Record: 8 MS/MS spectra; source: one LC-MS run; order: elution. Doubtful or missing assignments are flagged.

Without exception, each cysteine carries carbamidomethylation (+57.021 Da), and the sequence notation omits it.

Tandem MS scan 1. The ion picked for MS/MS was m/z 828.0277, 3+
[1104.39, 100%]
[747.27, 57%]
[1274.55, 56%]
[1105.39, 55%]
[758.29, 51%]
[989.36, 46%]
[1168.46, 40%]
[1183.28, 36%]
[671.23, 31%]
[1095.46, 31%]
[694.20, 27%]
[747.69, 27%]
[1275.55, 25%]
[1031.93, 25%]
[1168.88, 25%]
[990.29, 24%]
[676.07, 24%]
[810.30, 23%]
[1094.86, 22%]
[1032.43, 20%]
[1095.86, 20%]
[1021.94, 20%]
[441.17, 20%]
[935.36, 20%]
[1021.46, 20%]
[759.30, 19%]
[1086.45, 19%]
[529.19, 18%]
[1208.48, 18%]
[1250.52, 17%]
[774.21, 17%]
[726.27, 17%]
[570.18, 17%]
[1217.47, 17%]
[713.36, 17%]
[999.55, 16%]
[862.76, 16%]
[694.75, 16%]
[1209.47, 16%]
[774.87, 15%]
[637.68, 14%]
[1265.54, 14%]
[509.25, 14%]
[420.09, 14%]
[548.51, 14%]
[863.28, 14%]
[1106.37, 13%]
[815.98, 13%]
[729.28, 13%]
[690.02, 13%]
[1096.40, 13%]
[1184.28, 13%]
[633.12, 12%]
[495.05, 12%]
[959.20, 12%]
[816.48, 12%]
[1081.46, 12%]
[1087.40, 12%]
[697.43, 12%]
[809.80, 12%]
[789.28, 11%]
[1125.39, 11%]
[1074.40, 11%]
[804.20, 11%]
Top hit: AGYKPGDDMCLGLDCASTEFFK (prob. 0.99)
Matched intensity: 58%
Observed mass: 2481.061 Da
Annotation: 441.17 is y3 | 570.18 is y4 | 671.23 is y5 | 758.29 is y6 | 989.36 is y8 | 1104.39 is y9 | 1217.47 is y10 | 1274.55 is y11 | 637.68 is y11^2 | 694.20 is y12^2 | 774.21 is y13^2 | 1031.93 is y18^2 | 420.09 is b4 | 804.20 is b8 | 935.36 is b9 | 1208.48 is b11 | 1265.54 is b12 | 633.12 is b12^2 | 690.02 is b13^2 | 747.27 is b14^2 | 862.76 is b16^2 | 1021.46 is b19^2 | 1094.86 is b20^2 | 1168.46 is b21^2 | 759.30 is y6 M+1 | 990.29 is y8 M+1 | 1105.39 is y9 M+1 | 1209.47 is b11 M+1 | 1275.55 is y11 M+1

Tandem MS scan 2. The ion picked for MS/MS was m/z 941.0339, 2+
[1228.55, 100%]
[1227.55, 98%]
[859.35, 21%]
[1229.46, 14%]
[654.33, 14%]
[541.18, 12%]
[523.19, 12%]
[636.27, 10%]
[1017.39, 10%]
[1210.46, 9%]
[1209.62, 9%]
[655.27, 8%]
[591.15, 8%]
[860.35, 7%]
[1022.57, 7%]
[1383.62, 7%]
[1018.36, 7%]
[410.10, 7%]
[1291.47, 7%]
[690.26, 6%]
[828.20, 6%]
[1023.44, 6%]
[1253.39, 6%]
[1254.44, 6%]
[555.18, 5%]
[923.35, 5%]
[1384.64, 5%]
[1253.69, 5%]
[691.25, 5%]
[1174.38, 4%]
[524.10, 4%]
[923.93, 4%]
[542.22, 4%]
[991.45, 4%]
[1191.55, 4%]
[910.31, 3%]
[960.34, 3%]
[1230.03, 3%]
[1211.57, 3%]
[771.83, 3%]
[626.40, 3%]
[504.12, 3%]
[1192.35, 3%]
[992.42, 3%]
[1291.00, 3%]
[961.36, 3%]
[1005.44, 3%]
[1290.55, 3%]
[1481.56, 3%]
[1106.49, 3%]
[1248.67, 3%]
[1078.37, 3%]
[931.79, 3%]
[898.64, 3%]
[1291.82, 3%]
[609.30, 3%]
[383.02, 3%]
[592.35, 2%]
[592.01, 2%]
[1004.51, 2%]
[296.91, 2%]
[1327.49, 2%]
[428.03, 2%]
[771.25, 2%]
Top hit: IIISAGVPLGTPGATNMIR (prob. 0.90)
Matched intensity: 43%
Observed mass: 1880.053 Da
Annotation: 859.35 is y8 | 960.34 is y9 | 1017.39 is y10 | 1227.55 is y12 | 1383.62 is y14 | 555.18 is b6 | 654.33 is b7 | 1022.57 is b11 | 1209.62 is y12-H2O | 1210.46 is y12-NH3 | 636.27 is b7-H2O | 1004.51 is b11-H2O | 626.40 is a7 | 860.35 is y8 M+1 | 1018.36 is y10 M+1 | 1023.44 is b11 M+1 | 1211.57 is y12-NH3 M+1 | 1384.64 is y14 M+1

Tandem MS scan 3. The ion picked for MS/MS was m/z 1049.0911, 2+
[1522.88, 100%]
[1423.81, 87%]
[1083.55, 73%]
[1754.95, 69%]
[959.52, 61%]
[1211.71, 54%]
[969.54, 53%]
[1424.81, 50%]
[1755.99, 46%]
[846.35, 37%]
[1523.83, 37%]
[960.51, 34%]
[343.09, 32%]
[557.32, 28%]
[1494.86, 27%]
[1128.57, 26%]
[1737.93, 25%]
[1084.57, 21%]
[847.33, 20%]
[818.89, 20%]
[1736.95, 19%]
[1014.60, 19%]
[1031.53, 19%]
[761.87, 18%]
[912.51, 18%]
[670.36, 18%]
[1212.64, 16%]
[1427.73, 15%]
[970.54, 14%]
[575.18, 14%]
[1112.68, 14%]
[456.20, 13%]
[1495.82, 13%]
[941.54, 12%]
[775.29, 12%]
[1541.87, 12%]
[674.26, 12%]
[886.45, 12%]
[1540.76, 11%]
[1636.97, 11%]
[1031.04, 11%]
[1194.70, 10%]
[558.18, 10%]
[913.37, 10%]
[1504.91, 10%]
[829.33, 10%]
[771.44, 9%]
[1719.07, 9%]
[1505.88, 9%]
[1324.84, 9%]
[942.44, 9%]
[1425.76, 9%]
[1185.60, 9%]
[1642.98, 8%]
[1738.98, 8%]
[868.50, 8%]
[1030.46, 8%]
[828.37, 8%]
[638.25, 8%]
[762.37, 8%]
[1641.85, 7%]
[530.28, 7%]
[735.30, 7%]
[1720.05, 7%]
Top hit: ALYLNPTLQNPTTLTIPAR (prob. 0.99)
Matched intensity: 62%
Observed mass: 2096.168 Da
Annotation: 343.09 is y3 | 456.20 is y4 | 670.36 is y6 | 771.44 is y7 | 969.54 is y9 | 1083.55 is y10 | 1211.71 is y11 | 1324.84 is y12 | 1425.76 is y13 | 1522.88 is y14 | 761.87 is y14^2 | 1636.97 is y15 | 818.89 is y15^2 | 575.18 is b5 | 886.45 is b8 | 1014.60 is b9 | 1128.57 is b10 | 1427.73 is b13 | 1540.76 is b14 | 1641.85 is b15 | 1754.95 is b16 | 1194.70 is y11-NH3 | 1504.91 is y14-H2O | 868.50 is b8-H2O | 1736.95 is b16-H2O | 1737.93 is b16-NH3 | 557.32 is y5 or b5-H2O | 970.54 is y9 M+1 | 1084.57 is y10 M+1 | 1212.64 is y11 M+1 | 1505.88 is y14-H2O M+1 | 1523.83 is y14 M+1 | 1541.87 is b14 M+1 | 1642.98 is b15 M+1 | 1738.98 is b16-NH3 M+1 | 1755.99 is b16 M+1

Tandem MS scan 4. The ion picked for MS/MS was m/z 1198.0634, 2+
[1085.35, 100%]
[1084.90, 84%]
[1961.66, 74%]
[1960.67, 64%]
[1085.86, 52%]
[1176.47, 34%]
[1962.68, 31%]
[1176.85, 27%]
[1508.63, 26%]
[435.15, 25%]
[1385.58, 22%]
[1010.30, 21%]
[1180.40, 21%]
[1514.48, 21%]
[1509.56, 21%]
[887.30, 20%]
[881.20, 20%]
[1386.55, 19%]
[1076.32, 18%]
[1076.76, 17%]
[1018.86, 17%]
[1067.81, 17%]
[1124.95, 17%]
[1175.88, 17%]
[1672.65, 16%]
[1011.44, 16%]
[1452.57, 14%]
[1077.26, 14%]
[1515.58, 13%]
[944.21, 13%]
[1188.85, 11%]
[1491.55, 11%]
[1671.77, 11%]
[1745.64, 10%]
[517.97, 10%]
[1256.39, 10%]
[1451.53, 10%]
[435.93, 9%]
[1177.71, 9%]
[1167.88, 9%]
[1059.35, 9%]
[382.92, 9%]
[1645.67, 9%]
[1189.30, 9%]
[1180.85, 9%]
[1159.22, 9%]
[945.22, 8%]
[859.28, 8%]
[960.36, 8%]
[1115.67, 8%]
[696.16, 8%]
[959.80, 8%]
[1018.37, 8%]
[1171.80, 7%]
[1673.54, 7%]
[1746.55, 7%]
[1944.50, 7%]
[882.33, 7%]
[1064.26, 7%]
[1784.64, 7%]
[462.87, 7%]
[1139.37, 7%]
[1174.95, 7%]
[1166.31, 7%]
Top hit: [-17.0265]-QDRPMLYGPTNEEMVTDIFR (prob. 0.90)
Matched intensity: 51%
Observed mass: 2394.112 Da
Annotation: 435.15 is y3 | 881.20 is y7 | 1010.30 is y8 | 1139.37 is y9 | 1451.53 is y12 | 1508.63 is y13 | 1671.77 is y14 | 1784.64 is y15 | 1085.35 is y18^2 | 382.92 is b3 | 887.30 is b7 | 944.21 is b8 | 1256.39 is b11 | 1385.58 is b12 | 1514.48 is b13 | 1645.67 is b14 | 1960.67 is b17 | 1491.55 is y13-NH3 | 696.16 is a6 | 859.28 is a7 | 1188.85 is p-H2O^2 | 882.33 is y7 M+1 | 945.22 is b8 M+1 | 1011.44 is y8 M+1 | 1386.55 is b12 M+1 | 1509.56 is y13 M+1 | 1515.58 is b13 M+1 | 1961.66 is b17 M+1

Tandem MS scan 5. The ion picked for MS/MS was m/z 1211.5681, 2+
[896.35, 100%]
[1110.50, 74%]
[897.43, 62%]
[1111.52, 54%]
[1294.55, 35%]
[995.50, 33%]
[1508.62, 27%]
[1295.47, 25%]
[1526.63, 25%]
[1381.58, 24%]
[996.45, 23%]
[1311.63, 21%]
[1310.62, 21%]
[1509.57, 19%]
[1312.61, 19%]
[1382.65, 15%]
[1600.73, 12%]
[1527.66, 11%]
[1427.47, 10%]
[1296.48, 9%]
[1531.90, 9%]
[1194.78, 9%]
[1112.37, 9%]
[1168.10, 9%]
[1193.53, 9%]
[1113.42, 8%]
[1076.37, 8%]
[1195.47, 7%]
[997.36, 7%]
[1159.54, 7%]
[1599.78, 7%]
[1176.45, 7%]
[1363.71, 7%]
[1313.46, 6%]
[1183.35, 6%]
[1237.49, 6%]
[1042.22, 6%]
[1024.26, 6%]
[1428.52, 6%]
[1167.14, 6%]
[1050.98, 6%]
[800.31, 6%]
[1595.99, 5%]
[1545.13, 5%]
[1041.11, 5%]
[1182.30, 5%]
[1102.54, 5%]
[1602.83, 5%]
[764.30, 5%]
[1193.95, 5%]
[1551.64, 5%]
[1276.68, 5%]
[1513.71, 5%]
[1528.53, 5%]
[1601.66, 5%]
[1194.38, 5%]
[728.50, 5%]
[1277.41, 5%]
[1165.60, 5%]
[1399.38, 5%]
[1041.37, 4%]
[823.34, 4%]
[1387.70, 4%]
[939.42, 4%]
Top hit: LAACFMESMATVDVPAYGYGIR (prob. 0.90)
Matched intensity: 71%
Observed mass: 2421.122 Da
Annotation: 896.35 is y8 | 995.50 is y9 | 1110.50 is y10 | 1310.62 is y12 | 1381.58 is y13 | 1599.78 is y15 | 800.31 is y15^2 | 823.34 is b7 | 1041.37 is b9 | 1112.37 is b10 | 1427.47 is b13 | 1526.63 is b14 | 1363.71 is y13-H2O | 1195.47 is b11-H2O | 1294.55 is b12-H2O | 1508.62 is b14-H2O | 897.43 is y8 M+1 | 996.45 is y9 M+1 | 1111.52 is y10 M+1 | 1295.47 is b12-H2O M+1 | 1311.63 is y12 M+1 | 1382.65 is y13 M+1 | 1428.52 is b13 M+1 | 1509.57 is b14-H2O M+1 | 1527.66 is b14 M+1

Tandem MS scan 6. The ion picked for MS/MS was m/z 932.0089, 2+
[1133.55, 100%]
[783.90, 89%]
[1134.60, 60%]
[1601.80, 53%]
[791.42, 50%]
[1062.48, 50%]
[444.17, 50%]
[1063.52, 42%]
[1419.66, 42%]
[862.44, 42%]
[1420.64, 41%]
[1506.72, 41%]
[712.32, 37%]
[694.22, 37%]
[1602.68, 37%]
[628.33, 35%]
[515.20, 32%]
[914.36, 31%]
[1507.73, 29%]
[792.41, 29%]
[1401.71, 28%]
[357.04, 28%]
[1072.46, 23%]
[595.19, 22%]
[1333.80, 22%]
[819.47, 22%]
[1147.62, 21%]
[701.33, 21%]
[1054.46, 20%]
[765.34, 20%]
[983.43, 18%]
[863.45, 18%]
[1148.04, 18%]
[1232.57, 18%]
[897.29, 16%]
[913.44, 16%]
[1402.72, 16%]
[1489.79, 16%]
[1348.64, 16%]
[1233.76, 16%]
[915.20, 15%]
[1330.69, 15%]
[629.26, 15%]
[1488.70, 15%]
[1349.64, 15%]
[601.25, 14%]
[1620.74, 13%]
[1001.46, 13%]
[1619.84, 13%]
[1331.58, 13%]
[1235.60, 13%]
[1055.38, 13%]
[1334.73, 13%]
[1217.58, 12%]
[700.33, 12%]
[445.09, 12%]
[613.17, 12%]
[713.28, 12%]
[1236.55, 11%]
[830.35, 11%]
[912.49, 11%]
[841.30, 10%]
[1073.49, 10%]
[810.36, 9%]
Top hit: SVTELTVAEAAYLASLPK (prob. 0.99)
Matched intensity: 76%
Observed mass: 1862.003 Da
Annotation: 357.04 is y3 | 444.17 is y4 | 515.20 is y5 | 628.33 is y6 | 791.42 is y7 | 862.44 is y8 | 1062.48 is y10 | 1133.55 is y11 | 1232.57 is y12 | 1333.80 is y13 | 1001.46 is b10 | 1072.46 is b11 | 1235.60 is b12 | 1348.64 is b13 | 1419.66 is b14 | 1506.72 is b15 | 1619.84 is b16 | 613.17 is b6-H2O | 712.32 is b7-H2O | 912.49 is b9-H2O | 983.43 is b10-H2O | 1054.46 is b11-H2O | 1217.58 is b12-H2O | 1330.69 is b13-H2O | 1401.71 is b14-H2O | 1488.70 is b15-H2O | 1601.80 is b16-H2O | 445.09 is y4 M+1 | 629.26 is y6 M+1 | 713.28 is b7-H2O M+1 | 792.41 is y7 M+1 | 863.45 is y8 M+1 | 1055.38 is b11-H2O M+1 | 1063.52 is y10 M+1 | 1073.49 is b11 M+1 | 1134.60 is y11 M+1 | 1233.76 is y12 M+1 | 1236.55 is b12 M+1 | 1331.58 is b13-H2O M+1 | 1334.73 is y13 M+1 | 1349.64 is b13 M+1 | 1402.72 is b14-H2O M+1 | 1420.64 is b14 M+1 | 1489.79 is b15-H2O M+1 | 1507.73 is b15 M+1 | 1602.68 is b16-H2O M+1 | 1620.74 is b16 M+1

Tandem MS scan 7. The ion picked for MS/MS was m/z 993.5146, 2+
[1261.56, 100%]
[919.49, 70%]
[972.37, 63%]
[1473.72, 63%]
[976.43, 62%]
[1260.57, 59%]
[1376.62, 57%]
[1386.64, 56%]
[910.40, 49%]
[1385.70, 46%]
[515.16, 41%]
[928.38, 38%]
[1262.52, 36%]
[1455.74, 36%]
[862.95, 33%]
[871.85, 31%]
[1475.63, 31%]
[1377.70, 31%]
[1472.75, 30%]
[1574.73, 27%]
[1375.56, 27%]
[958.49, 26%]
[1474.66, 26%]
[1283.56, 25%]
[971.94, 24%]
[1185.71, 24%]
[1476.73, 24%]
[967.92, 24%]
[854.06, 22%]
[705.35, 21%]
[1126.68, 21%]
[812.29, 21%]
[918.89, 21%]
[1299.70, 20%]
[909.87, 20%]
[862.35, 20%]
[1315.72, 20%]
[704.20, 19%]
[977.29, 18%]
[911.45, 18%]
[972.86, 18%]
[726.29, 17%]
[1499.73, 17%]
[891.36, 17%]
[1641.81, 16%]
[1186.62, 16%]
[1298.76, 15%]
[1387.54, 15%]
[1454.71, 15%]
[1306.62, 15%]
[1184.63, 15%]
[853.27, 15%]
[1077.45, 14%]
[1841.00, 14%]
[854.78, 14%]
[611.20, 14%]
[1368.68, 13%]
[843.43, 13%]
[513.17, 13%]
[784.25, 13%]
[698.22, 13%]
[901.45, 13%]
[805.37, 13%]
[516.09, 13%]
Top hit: LEAVVVDPASDWPLFAEK (prob. 0.60)
Observed mass: 1985.015 Da
Annotation: 704.20 is y6 | 1260.57 is y11 | 1375.56 is y12 | 611.20 is b6 | 726.29 is b7 | 805.37 is b8-H2O | 698.22 is a7

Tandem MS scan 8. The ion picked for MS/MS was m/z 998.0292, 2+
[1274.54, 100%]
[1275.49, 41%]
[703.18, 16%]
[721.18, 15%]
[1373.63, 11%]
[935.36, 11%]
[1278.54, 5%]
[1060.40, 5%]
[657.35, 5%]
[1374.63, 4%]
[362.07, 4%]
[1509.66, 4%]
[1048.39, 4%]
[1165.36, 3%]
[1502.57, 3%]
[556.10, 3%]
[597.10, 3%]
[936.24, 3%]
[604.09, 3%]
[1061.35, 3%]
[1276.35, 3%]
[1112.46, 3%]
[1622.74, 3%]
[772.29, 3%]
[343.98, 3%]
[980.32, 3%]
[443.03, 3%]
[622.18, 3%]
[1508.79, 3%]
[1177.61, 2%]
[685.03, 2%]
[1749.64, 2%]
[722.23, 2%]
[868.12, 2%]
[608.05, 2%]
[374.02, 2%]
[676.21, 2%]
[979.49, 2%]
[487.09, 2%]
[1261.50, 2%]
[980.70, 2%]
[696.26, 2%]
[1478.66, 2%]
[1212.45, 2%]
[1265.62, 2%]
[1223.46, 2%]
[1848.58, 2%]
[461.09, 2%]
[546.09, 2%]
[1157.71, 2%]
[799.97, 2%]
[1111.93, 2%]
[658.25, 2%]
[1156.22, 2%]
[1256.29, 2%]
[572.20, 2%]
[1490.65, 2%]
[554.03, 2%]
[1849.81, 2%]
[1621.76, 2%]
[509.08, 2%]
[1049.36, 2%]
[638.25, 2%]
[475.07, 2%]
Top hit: LFTMEVPEIYDGIIQVK (prob. 0.99)
Matched intensity: 76%
Observed mass: 1994.044 Da
Annotation: 374.02 is y3 | 487.09 is y4 | 657.35 is y6 | 772.29 is y7 | 935.36 is y8 | 1048.39 is y9 | 1177.61 is y10 | 1274.54 is y11 | 1373.63 is y12 | 1502.57 is y13 | 362.07 is b3 | 622.18 is b5 | 721.18 is b6 | 1060.40 is b9 | 1223.46 is b10 | 1508.79 is b13 | 1621.76 is b14 | 1749.64 is b15 | 343.98 is b3-H2O | 475.07 is b4-H2O | 604.09 is b5-H2O | 703.18 is b6-H2O | 658.25 is y6 M+1 | 722.23 is b6 M+1 | 936.24 is y8 M+1 | 1049.36 is y9 M+1 | 1061.35 is b9 M+1 | 1275.49 is y11 M+1 | 1374.63 is y12 M+1

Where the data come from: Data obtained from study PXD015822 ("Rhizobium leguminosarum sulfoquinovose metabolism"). Taxonomy: Rhizobium cf. leguminosarum. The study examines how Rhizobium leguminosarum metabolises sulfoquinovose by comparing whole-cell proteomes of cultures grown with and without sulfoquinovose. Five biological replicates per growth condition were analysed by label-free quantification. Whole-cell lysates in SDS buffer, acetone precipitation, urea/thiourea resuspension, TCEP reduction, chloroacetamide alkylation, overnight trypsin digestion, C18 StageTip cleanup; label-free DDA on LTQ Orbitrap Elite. Conditions of this sample: material: whole cell lysate; treatment: sulfoquinovose. Proteolysis: trypsin. For these measurements the instrument was LTQ Orbitrap Elite and fragmentation was done by CID. Fragment m/z values are accurate only to about 0.5.